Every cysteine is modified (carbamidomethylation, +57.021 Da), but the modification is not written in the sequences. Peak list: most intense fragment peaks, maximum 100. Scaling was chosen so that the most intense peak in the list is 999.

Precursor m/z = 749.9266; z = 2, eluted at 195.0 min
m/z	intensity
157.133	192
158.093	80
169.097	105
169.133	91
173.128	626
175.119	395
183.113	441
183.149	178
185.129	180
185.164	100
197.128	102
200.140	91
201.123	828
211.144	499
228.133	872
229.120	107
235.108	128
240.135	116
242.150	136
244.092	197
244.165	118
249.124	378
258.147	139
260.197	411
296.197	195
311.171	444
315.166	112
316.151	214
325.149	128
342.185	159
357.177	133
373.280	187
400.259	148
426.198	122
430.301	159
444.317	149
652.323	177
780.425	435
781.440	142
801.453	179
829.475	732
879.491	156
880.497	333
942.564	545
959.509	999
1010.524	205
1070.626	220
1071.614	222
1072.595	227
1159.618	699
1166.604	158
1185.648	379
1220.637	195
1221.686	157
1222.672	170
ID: LSLDGALDQAAALLK [0.99]
Modified residues: none | Calculated monoisotopic mass: 1497.8403 Da | Mass error: -1.1 ppm | Share of listed intensity explained: 36% | Bonds covered: 8 of 14 | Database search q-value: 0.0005 | Protein: NADH-quinone oxidoreductase subunit G (nuoG, Q9I0J6) | Position in protein: 291-305 | Measured neutral mass: 1497.839 Da | Residues the ladder does not order: L1-S2, G5-A6, D8-A11, L14-K15
Assigned peaks:
| m/z | ion |
|---|---|
| 201.123 | b2 |
| 829.475 | y8 |
| 173.128 | a2 |
| 942.564 | y9 |
| 183.113 | b2-H2O |
| 260.197 | y2 |
| 1185.648 | y12 |
| 1070.626 | y11 |
| 316.151 | int(SLD) |
| 244.092 | int(DGA) |
| 296.197 | b3-H2O |
| 373.280 | y3 |
| 444.317 | y4 |
| 242.150 | int(GAL) |
| 357.177 | int(LDQ) |

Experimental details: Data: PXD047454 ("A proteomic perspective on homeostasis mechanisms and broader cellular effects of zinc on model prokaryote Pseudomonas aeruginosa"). The sample material stems from Pseudomonas aeruginosa PAO1. Sample details: material: cells; medium: M9 minimal medium; time: 16 h (mid-log phase). Enzyme used for proteolysis: trypsin. The measurements were made on Q Exactive.